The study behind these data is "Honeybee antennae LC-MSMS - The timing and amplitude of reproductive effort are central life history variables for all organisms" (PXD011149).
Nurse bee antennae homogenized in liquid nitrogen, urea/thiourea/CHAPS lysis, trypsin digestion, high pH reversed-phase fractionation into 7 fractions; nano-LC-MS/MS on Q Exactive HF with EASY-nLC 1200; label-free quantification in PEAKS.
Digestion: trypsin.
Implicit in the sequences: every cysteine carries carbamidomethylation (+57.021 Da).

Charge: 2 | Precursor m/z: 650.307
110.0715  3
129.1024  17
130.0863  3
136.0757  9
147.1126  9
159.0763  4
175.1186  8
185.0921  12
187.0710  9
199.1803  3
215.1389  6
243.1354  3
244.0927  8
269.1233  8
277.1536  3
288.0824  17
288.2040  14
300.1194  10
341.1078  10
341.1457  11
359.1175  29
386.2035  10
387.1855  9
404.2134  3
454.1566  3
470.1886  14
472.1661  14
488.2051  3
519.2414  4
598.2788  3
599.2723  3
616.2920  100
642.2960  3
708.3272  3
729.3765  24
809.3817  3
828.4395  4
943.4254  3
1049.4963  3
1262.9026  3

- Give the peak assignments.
  147.1126 [y1], 404.2134 [y3], 519.2414 [y4], 616.2920 [y5], 729.3765 [y6], 828.4395 [y7], 185.0921 [b2], 300.1194 [b3], 472.1661 [b5], 129.1024 [y1-H2O], 130.0863 [y1-NH3], 386.2035 [y3-H2O], 387.1855 [y3-NH3], 598.2788 [y5-H2O], 599.2723 [y5-NH3], 454.1566 [b5-H2O], 159.0763 [internal-AD-CO], 187.0710 [internal-AD], 244.0927 [internal-DQ], 288.0824 [internal-DGD], 341.1457 [internal-PDQ], 359.1175 [internal-ADGD], 470.1886 [internal-PDQE]

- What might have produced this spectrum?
  (ac)-AADGDVIPDQEK (very high)

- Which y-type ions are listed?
  y1, y3, y4, y5, y6 and y7.

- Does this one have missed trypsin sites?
  No, none.